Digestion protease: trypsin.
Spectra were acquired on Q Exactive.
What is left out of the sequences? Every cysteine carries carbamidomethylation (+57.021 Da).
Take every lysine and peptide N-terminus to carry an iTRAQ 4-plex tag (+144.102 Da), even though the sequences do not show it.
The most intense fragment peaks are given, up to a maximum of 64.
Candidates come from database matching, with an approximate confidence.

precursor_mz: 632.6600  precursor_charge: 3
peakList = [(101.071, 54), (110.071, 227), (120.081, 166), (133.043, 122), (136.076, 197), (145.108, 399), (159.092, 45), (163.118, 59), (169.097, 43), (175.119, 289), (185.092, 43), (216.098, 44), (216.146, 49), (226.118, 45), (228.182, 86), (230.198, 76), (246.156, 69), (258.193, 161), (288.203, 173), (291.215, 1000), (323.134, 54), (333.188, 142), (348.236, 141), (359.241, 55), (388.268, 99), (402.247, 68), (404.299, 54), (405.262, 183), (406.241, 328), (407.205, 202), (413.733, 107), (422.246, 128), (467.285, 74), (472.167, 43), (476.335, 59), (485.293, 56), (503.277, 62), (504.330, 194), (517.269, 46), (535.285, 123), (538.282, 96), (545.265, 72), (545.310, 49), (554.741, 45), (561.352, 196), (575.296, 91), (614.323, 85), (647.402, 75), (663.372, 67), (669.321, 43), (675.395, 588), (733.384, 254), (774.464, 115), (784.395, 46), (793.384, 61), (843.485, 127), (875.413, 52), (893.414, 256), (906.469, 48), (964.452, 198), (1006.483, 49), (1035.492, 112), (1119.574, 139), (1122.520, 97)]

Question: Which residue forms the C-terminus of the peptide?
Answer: Residue: arginine (R).

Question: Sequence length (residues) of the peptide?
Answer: 16 residues long.

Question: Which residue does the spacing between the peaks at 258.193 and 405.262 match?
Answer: Gap 147.069: phenylalanine (F), residue mass 147.068.

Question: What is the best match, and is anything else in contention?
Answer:
- IFVGNVSAACTSQELR: 99%

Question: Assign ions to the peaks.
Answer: 675.395 (b5), 145.108 (cleaved tag), 175.119 (y1), 893.414 (y7), 733.384 (y6), 964.452 (y8), 561.352 (b4), 504.330 (b3), 405.262 (b2), 288.203 (y2), 120.081 (imm F), 258.193 (b1), 843.485 (b7-H2O), 133.043 (imm C(cam)), 774.464 (b6), 1035.492 (y9), 1122.520 (y10), 614.323 (y5-H2O), 230.198 (a1), 647.402 (a5), 476.335 (a3), 101.071 (imm Q), 545.310 (y4), 216.098 (int(SQ))

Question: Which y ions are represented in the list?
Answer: y1, y2, y4, y6, y7, y8, y9 and y10.

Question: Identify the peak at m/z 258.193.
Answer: m/z 258.193: b1, the first residue (I), charge 1+.

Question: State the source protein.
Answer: RNA-binding protein 14 (Rbm14, Q8C2Q3), residues 81 to 96; number of other genes with the same peptide: 2.